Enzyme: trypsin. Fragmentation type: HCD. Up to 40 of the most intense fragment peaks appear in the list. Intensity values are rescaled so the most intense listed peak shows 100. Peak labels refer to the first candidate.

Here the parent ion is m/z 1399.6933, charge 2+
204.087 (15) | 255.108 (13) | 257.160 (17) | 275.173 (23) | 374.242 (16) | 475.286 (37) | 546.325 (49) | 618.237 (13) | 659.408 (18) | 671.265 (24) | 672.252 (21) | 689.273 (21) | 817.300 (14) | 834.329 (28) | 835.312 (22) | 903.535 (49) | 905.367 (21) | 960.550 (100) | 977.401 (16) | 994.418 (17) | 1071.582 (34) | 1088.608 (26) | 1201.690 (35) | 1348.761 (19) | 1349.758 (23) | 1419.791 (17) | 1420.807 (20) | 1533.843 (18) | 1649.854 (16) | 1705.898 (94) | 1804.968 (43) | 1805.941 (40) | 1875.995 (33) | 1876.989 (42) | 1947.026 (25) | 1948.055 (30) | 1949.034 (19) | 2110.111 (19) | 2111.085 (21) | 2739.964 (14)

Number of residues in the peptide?
Number of residues: 27.

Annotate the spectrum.
275.173 -> y2 +QK, 374.242 -> y3 +V, 475.286 -> y4 +T, 546.325 -> y5 +A, 659.408 -> y6 +I, 903.535 -> y8 +PF, 960.550 -> y9 +G, 1088.608 -> y10 +Q, 1201.690 -> y11 +L, 1348.761 -> y12 +F, 1419.791 -> y13 +A, 1533.843 -> y14 +N, 1705.898 -> y16 +GD, 1804.968 -> y17 +V, 1875.995 -> y18 +A, 1947.026 -> y19 +A, 2110.111 -> y20 +Y, 618.237 -> b6, 689.273 -> b7 +A, 994.418 -> b10 +YAA, 257.160 -> y2-H2O, 1071.582 -> y10-NH3, 255.108 -> b3-H2O, 671.265 -> b7-H2O, 672.252 -> b7-NH3, 834.329 -> b8-H2O, 835.312 -> b8-NH3, 905.367 -> b9-H2O, 977.401 -> b10-NH3, 1349.758 -> y12 M+1, 1420.807 -> y13 M+1, 1876.989 -> y18 M+1

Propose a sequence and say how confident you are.
  NGTETDAYAAVGDNAFLQGPFIATVQK (0.99)

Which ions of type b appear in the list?
b6, b7 and b10.